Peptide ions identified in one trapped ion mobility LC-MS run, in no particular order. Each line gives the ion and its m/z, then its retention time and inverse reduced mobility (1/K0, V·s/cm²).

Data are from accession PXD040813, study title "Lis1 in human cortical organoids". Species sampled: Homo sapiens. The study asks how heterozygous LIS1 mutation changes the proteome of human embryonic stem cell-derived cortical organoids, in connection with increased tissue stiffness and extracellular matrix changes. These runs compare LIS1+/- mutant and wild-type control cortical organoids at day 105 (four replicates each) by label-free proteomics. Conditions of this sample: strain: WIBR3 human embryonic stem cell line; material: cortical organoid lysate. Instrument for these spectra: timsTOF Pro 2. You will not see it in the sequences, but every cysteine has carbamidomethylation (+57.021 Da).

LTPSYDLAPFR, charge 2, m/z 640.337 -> 1/K0 0.898, RT 54.3 min
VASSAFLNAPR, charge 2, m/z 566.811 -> 1/K0 0.877, RT 32.9 min
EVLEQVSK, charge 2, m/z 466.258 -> 1/K0 0.768, RT 16.3 min
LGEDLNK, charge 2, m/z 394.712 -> 1/K0 0.705, RT 11.6 min
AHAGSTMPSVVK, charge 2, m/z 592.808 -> 1/K0 0.848, RT 13.6 min
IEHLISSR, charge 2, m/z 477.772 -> 1/K0 0.805, RT 11.9 min
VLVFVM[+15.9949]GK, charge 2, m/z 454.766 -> 1/K0 0.761, RT 37.1 min
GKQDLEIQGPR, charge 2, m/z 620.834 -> 1/K0 0.904, RT 16.4 min
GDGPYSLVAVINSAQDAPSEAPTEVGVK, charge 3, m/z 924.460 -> 1/K0 0.975, RT 73.1 min
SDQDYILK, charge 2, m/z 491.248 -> 1/K0 0.811, RT 26.3 min
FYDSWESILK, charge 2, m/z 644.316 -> 1/K0 0.899, RT 66.7 min
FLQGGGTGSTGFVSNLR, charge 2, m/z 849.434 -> 1/K0 1.046, RT 50.1 min
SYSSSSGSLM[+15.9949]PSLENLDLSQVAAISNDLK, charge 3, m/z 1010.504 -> 1/K0 1.000, RT 94.4 min
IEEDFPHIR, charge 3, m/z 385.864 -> 1/K0 0.693, RT 34.5 min
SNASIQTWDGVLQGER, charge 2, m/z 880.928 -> 1/K0 1.029, RT 54.0 min
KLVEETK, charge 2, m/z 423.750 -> 1/K0 0.755, RT 3.0 min
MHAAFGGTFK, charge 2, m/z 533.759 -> 1/K0 0.838, RT 23.3 min
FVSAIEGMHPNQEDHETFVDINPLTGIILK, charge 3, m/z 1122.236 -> 1/K0 1.065, RT 90.0 min
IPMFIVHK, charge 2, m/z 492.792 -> 1/K0 0.814, RT 39.6 min
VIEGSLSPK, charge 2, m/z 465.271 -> 1/K0 0.806, RT 18.4 min
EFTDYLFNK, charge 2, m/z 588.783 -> 1/K0 0.874, RT 56.2 min
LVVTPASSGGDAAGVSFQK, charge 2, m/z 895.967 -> 1/K0 1.053, RT 44.8 min
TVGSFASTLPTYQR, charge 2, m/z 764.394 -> 1/K0 0.993, RT 47.7 min
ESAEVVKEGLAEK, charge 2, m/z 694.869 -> 1/K0 0.971, RT 36.8 min
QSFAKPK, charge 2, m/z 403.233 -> 1/K0 0.745, RT 3.7 min
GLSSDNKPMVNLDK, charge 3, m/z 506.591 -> 1/K0 0.714, RT 26.5 min
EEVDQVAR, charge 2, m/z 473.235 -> 1/K0 0.773, RT 10.4 min
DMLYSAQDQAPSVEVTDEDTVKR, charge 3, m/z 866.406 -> 1/K0 0.962, RT 48.8 min
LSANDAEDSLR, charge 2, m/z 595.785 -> 1/K0 0.894, RT 27.8 min
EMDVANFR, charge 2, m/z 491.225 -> 1/K0 0.797, RT 32.9 min
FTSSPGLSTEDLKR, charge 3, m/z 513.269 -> 1/K0 0.818, RT 30.5 min